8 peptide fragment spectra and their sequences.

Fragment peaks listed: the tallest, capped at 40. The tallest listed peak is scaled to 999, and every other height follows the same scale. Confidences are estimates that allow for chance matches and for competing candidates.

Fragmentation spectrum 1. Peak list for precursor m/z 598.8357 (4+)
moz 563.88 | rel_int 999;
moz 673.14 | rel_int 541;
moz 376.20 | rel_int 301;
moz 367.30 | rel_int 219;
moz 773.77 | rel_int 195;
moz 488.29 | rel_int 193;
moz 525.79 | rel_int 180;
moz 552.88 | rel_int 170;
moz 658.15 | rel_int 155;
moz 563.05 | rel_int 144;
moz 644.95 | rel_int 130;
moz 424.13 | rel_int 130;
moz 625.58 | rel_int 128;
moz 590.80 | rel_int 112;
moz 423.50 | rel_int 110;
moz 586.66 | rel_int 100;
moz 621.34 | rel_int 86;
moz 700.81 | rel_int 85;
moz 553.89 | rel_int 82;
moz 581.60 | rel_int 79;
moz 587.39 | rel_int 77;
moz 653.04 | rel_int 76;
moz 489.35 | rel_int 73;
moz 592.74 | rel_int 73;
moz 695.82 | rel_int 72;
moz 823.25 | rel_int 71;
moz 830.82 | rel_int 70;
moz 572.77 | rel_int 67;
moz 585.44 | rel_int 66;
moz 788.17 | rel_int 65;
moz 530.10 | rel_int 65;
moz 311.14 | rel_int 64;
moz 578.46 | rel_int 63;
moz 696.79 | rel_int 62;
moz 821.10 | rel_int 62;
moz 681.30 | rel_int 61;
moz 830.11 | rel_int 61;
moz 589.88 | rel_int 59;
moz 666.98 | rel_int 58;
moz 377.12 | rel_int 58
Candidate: (tmt)-EWLEGEDLSEELK(tmt)K(tmt)
Confidence in the match: firm, 99%
Labelled peaks: 367.30 = y2++, 376.20 = y1+, 377.12 = y1+ isotope, 424.13 = y3++, 488.29 = y4++, 552.88 = y5++, 644.95 = b9++, 653.04 = y7++, 773.77 = b11++

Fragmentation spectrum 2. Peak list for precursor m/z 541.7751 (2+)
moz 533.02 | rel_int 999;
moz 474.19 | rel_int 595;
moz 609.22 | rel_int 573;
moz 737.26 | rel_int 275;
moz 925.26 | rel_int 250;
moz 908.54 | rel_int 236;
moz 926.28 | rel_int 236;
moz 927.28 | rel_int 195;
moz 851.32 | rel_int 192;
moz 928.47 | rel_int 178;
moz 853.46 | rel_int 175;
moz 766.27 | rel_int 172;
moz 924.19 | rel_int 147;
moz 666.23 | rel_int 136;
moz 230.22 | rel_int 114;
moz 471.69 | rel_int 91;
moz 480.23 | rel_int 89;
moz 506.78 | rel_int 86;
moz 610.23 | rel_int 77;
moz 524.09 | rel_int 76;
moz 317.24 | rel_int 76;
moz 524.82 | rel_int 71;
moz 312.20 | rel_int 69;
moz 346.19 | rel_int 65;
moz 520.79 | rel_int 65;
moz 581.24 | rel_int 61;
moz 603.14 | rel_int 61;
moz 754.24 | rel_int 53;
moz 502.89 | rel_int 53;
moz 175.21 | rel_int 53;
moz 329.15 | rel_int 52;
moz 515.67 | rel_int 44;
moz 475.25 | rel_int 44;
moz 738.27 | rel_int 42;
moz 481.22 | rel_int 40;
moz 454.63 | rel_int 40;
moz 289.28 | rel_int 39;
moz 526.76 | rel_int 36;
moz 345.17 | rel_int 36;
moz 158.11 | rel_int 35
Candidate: (tmt)-SYEGANGR
Confidence in the match: firm, 99%
Labelled peaks: 158.11 = y1-NH3+, 175.21 = y1+, 289.28 = a1+, 317.24 = b1+, 329.15 = y3-NH3+, 346.19 = y3+, 474.19 = y5+, 475.25 = y5+ isotope, 480.23 = b2+, 533.02 = prec-H2O++, 581.24 = a3+, 603.14 = y6+, 609.22 = b3+, 610.23 = b3+ isotope, 666.23 = b4+, 737.26 = b5+, 738.27 = b5+ isotope, 766.27 = y7+, 851.32 = b6+, 908.54 = b7+

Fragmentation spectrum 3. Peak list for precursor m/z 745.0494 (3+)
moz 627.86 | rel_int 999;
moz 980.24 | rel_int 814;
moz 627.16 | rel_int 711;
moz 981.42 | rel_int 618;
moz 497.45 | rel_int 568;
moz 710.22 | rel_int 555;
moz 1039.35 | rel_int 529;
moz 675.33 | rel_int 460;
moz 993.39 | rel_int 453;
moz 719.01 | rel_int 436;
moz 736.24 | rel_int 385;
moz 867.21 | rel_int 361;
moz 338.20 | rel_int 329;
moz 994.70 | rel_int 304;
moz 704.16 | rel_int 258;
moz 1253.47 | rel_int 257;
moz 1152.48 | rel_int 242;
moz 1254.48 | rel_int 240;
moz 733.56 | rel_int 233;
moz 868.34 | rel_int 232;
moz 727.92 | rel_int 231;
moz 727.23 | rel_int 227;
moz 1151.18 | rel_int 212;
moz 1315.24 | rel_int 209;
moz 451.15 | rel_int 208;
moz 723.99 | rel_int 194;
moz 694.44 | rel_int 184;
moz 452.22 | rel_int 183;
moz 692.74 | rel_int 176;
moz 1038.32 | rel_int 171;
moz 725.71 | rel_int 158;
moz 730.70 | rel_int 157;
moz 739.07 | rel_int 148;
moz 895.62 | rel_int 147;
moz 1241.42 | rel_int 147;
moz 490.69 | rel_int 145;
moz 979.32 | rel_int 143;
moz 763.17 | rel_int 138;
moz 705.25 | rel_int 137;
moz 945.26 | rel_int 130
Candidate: (tmt)-TEEDYIPYPSVHEVLGR
Confidence in the match: good, 90%
Labelled peaks: 490.69 = b6++, 497.45 = y9++, 627.16 = y11++, 704.16 = b4+, 705.25 = b4+ isotope, 710.22 = y6+, 739.07 = prec-H2O+++, 867.21 = b5+, 868.34 = b5+ isotope, 895.62 = b13++, 945.26 = b14++, 980.24 = b6+, 981.42 = b6+ isotope, 993.39 = y9+, 1253.47 = y11+, 1254.48 = y11+ isotope

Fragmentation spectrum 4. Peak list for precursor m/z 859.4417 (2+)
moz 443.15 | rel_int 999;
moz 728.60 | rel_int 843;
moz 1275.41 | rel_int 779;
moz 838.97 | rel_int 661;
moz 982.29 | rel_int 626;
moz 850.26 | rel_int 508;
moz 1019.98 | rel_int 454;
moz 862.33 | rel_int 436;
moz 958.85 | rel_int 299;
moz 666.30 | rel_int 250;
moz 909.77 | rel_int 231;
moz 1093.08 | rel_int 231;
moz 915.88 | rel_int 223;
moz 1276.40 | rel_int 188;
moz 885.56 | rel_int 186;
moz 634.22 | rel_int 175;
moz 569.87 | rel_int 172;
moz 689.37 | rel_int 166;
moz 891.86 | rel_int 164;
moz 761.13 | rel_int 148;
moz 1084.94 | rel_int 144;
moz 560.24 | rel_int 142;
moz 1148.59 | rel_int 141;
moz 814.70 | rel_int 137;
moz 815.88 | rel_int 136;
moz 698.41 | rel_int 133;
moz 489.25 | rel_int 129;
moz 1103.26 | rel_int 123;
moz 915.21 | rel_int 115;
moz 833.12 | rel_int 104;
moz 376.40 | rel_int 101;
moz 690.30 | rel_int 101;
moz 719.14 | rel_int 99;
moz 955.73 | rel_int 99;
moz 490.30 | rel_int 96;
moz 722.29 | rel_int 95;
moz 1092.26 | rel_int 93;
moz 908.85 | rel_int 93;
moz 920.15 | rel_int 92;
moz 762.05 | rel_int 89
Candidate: (tmt)-SVSMLDLQGDGPGGR
Confidence in the match: good, 90%
Labelled peaks: 443.15 = y5+, 634.22 = b4+, 850.26 = prec-H2O++, 862.33 = b6+, 1275.41 = b10+, 1276.40 = b10+ isotope

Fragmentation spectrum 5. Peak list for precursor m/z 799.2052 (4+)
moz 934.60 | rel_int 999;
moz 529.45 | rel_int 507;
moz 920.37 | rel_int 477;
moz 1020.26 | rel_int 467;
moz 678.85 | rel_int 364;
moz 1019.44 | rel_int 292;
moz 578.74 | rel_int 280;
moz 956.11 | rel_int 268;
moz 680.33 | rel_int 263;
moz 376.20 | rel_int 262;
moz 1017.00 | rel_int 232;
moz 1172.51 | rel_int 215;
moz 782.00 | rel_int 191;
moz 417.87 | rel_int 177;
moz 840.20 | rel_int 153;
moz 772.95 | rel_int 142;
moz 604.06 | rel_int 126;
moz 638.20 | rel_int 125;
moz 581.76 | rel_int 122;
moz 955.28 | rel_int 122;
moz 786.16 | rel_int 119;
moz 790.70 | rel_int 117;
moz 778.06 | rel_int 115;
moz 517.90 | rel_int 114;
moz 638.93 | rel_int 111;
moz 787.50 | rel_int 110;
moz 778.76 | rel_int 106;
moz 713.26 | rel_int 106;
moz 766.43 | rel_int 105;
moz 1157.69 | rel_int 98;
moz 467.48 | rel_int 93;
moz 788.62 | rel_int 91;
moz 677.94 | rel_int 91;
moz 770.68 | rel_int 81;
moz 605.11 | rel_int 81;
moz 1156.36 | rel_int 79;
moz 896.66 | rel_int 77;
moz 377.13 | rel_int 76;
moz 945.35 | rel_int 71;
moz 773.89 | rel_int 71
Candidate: (tmt)-NLFPENLVQAC(cam)FQQIQTVTK(tmt)K(tmt)
Confidence in the match: firm, 99%
Labelled peaks: 376.20 = y1+, 377.13 = y1+ isotope, 417.87 = y3++, 467.48 = y4++, 517.90 = y5++, 529.45 = b7++, 678.85 = b10++, 680.33 = y13+++, 713.26 = y14+++, 840.20 = y10++, 920.37 = y11++, 1017.00 = b15++, 1019.44 = y13++, 1156.36 = b8+

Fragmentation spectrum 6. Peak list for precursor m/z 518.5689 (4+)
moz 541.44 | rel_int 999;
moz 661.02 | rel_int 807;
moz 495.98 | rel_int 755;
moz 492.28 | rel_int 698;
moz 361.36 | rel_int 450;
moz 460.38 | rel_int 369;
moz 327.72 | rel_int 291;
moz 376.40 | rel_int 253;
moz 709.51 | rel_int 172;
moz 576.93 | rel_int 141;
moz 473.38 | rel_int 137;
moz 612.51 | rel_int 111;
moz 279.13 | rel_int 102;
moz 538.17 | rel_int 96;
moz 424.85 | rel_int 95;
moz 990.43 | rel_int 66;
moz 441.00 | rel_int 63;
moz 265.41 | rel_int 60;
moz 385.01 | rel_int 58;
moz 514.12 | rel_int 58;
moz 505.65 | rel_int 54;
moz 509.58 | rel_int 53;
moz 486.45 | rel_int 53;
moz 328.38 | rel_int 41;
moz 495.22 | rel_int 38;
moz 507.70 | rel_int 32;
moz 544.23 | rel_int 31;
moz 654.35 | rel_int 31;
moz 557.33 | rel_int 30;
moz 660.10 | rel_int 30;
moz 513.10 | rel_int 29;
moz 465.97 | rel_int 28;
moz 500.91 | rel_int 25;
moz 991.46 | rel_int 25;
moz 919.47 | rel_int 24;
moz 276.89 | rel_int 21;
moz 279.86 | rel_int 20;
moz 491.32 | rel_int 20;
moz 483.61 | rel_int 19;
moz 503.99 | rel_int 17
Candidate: (tmt)-ETPPPPAAPPK(tmt)PGK(tmt)
Confidence in the match: firm, 99%
Labelled peaks: 279.13 = b3++, 327.72 = b4++, 376.40 = y1+, 424.85 = b6++, 460.38 = b2+ or b7++, 473.38 = y10+++, 495.98 = b8++, 538.17 = y12+++, 541.44 = y6++, 557.33 = b3+, 576.93 = y7++, 612.51 = y8++, 654.35 = b4+, 661.02 = y9++, 709.51 = y10++, 919.47 = b7+

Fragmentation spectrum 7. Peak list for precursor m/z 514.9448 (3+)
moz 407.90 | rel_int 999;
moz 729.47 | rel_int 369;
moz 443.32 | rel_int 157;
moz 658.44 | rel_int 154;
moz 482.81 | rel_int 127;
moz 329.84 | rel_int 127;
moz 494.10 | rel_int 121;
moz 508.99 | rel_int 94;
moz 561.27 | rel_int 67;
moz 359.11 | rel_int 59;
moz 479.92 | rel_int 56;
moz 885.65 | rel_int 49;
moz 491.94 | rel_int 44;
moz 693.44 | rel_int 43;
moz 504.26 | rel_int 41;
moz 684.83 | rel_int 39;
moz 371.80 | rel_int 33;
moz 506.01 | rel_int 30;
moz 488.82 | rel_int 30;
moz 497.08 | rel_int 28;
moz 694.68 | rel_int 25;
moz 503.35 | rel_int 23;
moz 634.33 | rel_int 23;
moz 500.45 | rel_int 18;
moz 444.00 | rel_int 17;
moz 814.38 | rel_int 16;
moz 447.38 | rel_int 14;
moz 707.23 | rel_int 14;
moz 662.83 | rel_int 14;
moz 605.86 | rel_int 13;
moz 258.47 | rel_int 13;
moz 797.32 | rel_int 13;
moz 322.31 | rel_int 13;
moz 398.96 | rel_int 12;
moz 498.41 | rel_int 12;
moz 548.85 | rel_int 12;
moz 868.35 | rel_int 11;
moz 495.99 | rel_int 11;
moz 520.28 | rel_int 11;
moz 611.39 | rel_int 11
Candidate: (tmt)-RELADAPGGGGGTR
Confidence in the match: firm, 99%
Labelled peaks: 329.84 = y8++, 407.90 = b5++, 443.32 = b6++, 482.81 = b7-H2O++, 491.94 = b7++, 504.26 = y6+, 506.01 = y12-H2O++, 508.99 = prec-H2O+++, 561.27 = y7+, 634.33 = b12++, 658.44 = y8+, 684.83 = b13++, 729.47 = y9+, 885.65 = b6+

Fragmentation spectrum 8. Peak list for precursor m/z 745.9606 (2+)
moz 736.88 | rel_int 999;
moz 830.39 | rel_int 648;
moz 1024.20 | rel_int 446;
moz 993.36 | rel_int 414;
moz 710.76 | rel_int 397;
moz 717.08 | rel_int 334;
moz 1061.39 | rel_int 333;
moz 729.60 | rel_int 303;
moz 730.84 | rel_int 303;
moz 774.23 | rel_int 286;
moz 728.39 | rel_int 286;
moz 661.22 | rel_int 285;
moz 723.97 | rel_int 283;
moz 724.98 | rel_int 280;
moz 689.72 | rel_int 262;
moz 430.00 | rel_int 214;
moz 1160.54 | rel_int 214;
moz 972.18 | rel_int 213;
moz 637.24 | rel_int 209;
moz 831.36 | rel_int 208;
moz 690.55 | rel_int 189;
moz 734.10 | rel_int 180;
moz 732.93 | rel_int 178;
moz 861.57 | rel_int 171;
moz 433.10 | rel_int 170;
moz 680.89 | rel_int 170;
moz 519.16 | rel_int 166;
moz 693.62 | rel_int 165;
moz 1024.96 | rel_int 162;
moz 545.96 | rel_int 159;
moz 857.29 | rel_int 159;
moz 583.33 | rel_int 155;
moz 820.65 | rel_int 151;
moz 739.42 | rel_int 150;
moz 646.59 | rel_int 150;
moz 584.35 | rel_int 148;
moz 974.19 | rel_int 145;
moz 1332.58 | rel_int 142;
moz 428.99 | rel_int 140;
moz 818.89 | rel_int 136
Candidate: (tmt)-TVSSILYPLLR
Confidence in the match: firm, 99%
Labelled peaks: 430.00 = b2+, 661.22 = y5+, 717.08 = b5+, 736.88 = prec-H2O++, 774.23 = y6+, 830.39 = b6+, 831.36 = b6+ isotope, 993.36 = b7+, 1061.39 = y9+, 1160.54 = y10+

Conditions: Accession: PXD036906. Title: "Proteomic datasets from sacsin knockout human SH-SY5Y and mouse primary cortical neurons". The sample was prepared from Mus musculus. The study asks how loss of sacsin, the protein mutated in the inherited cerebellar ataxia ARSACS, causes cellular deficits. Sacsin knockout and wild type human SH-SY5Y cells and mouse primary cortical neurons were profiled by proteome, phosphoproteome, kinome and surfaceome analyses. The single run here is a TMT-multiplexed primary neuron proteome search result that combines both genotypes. Proteolysis: trypsin. The method of fragmentation was CID. Fragment m/z values are accurate only to about 0.5.